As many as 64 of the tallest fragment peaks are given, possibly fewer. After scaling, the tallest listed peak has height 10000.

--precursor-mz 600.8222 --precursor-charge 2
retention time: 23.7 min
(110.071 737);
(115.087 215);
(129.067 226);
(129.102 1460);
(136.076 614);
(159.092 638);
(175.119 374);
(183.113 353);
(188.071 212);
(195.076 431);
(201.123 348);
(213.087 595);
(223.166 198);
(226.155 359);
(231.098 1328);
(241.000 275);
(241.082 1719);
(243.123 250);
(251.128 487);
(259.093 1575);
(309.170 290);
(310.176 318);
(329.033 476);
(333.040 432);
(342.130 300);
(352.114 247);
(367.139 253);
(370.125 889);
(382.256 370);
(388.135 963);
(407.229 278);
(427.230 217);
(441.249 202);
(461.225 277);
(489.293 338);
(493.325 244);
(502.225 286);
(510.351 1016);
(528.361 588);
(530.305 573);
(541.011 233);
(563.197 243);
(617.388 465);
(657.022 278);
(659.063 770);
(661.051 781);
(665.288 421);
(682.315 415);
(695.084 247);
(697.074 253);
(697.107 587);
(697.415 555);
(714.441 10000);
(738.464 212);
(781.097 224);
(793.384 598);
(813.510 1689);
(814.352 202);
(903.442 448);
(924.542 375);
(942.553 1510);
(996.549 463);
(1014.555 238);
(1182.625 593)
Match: EEEVPKRKW - high, 99%
Modifications: none
Molecular formula: C54H85N15O16
Calculated mass: 1199.6299 Da
Backbone bonds with an ion: 6 of 8
Protein: Genetic suppressor element 1 (GSE1, Q14687)
Organism: Homo sapiens
Neutral mass: 1199.630 Da
Stretches of unproven order: R7-K8
Fragment matches:
immonium W: 159.092
internal-PK: 226.155
a2: 231.098
b2-H2O: 241.082
b2: 259.093
b3-H2O: 370.125
internal-PKR: 382.256
b3: 388.135
y3: 489.293
internal-PKRK: 510.351
y4: 617.388
y5-NH3: 697.415
y5: 714.441
y6: 813.510
y7-H2O: 924.542
y7: 942.553
b8: 996.549

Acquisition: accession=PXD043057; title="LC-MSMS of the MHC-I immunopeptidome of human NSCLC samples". The sample was obtained from Homo sapiens. Experimental condition: material: lung tumor tissue; clinical group: non-small cell lung carcinoma; extract: MHC class I immunoprecipitation (W6/32), eluted peptides. The peptides under study were measured in the absence of a protease digestion step. Acquisition was done on orbitrap.